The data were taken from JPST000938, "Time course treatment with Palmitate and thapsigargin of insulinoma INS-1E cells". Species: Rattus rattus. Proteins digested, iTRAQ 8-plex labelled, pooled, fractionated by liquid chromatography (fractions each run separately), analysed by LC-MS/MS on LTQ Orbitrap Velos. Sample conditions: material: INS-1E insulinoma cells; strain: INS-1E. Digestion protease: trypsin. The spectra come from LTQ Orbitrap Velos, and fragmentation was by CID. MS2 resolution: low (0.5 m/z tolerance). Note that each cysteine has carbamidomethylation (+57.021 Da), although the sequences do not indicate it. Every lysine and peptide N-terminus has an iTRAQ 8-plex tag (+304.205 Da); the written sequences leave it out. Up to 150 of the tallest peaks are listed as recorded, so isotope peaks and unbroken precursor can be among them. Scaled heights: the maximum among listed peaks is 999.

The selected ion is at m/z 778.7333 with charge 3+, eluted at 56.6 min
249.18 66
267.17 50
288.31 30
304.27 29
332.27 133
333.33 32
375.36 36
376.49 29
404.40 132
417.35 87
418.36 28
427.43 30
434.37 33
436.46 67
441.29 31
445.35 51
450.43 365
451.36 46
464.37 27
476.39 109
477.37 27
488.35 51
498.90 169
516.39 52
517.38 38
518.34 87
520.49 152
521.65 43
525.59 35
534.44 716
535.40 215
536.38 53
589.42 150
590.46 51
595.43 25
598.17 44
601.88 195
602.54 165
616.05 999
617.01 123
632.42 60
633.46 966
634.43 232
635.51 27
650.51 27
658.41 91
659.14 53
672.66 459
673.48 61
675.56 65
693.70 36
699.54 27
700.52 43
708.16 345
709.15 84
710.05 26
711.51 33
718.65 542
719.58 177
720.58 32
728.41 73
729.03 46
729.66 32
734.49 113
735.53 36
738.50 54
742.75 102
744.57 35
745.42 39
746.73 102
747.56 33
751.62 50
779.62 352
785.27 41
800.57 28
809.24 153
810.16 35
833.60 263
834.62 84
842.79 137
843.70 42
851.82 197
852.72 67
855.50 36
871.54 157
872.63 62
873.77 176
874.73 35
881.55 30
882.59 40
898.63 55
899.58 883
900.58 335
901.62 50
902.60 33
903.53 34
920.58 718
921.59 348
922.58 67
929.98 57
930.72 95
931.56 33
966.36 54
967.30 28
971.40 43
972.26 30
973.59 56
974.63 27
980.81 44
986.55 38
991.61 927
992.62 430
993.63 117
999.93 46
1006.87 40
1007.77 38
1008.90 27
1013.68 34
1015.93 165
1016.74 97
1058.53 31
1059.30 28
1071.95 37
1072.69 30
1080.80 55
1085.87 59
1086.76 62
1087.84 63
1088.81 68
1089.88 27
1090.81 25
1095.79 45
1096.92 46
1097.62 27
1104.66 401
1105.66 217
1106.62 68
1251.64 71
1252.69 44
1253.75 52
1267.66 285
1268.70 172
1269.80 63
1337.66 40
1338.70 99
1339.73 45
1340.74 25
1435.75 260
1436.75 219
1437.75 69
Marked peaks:
375.36 y3+
404.40 b1+
417.35 y7++
450.43 b5++
476.39 y4+
477.37 y4+ M+1
498.90 b6++
518.34 b2+
534.44 b7++
589.42 y5+
590.46 y5+ M+1
616.05 b8++
633.46 b3+
672.66 b9++
700.52 y6-H2O+
708.16 b10++
718.65 y13++ or y6+
734.49 a4+
745.42 b4-NH3+
809.24 b12++
833.60 y7+
834.62 y7+ M+1
851.82 y15++
871.54 a5+
873.77 b13++
881.55 b5-H2O+
899.58 b5+
900.58 b5+ M+1
920.58 y8+
921.59 y8+ M+1
991.61 y9+
992.62 y9+ M+1
1104.66 y10+
1105.66 y10+ M+1
1267.66 y11+
1268.70 y11+ M+1
1338.70 y12+
1339.73 y12+ M+1
1435.75 y13+
1436.75 y13+ M+1
Hits:
#1 VNDEHPAYLASDEITTVR - 99%
Modified residues: only the fixed ones; Elemental formula: C94[13C]7H160N27[15N]O35; Precursor error: -1.1 ppm; Explained intensity: 64%; Bond coverage: 14 of 17; Protein match: Dynamin-like GTPase OPA1, mitochondrial (Opa1, Q2TA68); Observed mass: 2333.178 Da; Residues the ladder does not order: E4-H5, T16-R18